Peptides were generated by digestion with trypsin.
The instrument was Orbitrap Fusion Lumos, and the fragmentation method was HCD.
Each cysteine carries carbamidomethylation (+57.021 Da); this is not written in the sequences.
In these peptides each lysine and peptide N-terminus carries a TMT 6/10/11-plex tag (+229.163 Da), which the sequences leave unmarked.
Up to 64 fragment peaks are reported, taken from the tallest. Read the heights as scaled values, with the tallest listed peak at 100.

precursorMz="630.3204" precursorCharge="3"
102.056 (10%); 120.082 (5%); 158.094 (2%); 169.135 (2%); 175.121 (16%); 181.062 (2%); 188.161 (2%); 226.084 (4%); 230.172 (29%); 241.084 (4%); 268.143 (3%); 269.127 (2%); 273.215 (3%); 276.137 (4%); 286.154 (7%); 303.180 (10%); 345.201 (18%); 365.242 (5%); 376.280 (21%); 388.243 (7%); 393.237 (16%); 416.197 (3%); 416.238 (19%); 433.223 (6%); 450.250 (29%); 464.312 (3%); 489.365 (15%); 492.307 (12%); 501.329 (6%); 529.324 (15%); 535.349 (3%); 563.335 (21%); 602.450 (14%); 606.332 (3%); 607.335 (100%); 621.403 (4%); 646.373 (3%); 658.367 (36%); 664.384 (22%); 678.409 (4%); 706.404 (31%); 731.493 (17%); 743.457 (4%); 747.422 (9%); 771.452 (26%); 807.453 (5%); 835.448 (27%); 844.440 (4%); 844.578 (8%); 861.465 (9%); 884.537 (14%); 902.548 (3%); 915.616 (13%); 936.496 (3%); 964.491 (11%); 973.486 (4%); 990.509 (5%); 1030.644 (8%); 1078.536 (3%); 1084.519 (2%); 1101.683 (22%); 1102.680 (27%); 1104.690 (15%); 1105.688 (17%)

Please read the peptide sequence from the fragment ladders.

With m/z 630.3204 and charge 3+, the precursor has a neutral mass of 1887.939 Da.

y series, read from the C-terminus, beginning at water plus a proton (19.018):
y1 175.121: +156.103 = R
y2 303.180: +128.059 = Q
y3 450.250: +147.070 = F
y4 563.335: +113.085 = L/I
y5 664.384: +101.049 = T
Intact peptide (MH+) less the final y ion: 1224.56 = an unresolved gap

b ions in order from the N-terminus, measured from a proton (1.007):
b1 393.237: +392.230 = Y with the terminal +229.16
b2 492.307: +99.070 = V
b3 607.335: +115.028 = D
b4 706.404: +99.069 = V
b5 835.448: +129.044 = E
b6 964.491: +129.043 = E
b7 1078.536: +114.045 = N

Joining the ladders at b 1078.536 and y 664.384: 147.03 = M(+15.99)

Calculated mass 1887.924 Da; matched peptide YVDVEENM[Oxidation]TLFQR. Telling L from I takes more than these masses.

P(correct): 0.99
Marked peaks: {"imm. E": 102.056, "imm. F": 120.082, "y1-NH3": 158.094, "y1": 175.121, "intact tag": 230.172, "int(FQ)": 276.137, "y2-NH3": 286.154, "y2": 303.180, "a1": 365.242, "b1": 393.237, "y3-NH3": 433.223, "y3": 450.250, "a2": 464.312, "b2": 492.307, "y4": 563.335, "b3": 607.335, "y5-H2O": 646.373, "y5": 664.384, "a4": 678.409, "b4": 706.404, "y6-CH4SO": 747.422, "a5": 807.453, "b5": 835.448, "y7-CH4SO": 861.465, "a6": 936.496, "b6": 964.491, "y8-CH4SO": 990.509, "b7": 1078.536}